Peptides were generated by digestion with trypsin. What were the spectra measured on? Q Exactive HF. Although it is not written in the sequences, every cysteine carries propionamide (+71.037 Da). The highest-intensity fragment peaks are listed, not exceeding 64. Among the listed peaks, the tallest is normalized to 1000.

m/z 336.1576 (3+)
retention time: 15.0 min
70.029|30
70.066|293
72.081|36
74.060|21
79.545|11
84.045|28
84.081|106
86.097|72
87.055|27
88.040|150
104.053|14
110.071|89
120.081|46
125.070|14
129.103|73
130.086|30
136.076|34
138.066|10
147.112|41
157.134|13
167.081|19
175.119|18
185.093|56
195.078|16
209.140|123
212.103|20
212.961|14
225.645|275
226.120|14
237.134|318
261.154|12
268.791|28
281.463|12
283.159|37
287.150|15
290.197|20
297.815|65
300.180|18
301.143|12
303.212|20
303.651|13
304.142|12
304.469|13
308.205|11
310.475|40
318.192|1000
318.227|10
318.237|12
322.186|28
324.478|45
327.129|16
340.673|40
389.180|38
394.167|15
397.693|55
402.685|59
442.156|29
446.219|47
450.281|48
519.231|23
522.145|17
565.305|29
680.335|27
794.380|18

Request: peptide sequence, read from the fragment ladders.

The precursor at m/z 336.1576 with charge 3+ has a neutral mass of 1005.451 Da.

y series, read from the C-terminus, starting from water plus a proton (19.018):
y1 147.112: +128.094 = K
y2 303.212: +156.100 = R
y3 450.281: +147.069 = F
y4 565.305: +115.024 = D
y5 680.335: +115.030 = maybe D
y6 794.380: +114.045 = N
What is left from the last y ion to MH+: 212.08 = a gap (could be D + P, in either order)

Here is the b series, read from the N-terminus and starting from a proton (1.007):
b? 327.129: +326.122 = maybe Y + Y
b? 442.156: +115.027 = maybe D

That gives {212.08}N{115.027}DFRK; these steps do not settle the rest.

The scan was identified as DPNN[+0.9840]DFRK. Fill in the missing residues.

212.08: DP, 212.080 by calculation
115.027: N[+0.9840], 115.027 by calculation
The peptide's calculated mass is 1005.452 Da.

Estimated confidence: 99%
What each peak is: 70.066 immonium P, 74.060 y1++, 84.081 immonium K-NH3, 87.055 immonium N, 88.040 a1+, 120.081 immonium F, 129.103 y1-H2O+, 130.086 y1-NH3+, 147.112 y1+, 185.093 a2+, 195.078 b2-H2O+, 225.645 y3++, 283.159 y4++, 297.815 y7+++, 303.212 y2+, 327.129 b3+, 340.673 y5++, 389.180 y6-NH3++, 397.693 y6++, 442.156 b4+, 446.219 y7++, 450.281 y3+, 565.305 y4+, 680.335 y5+, 794.380 y6+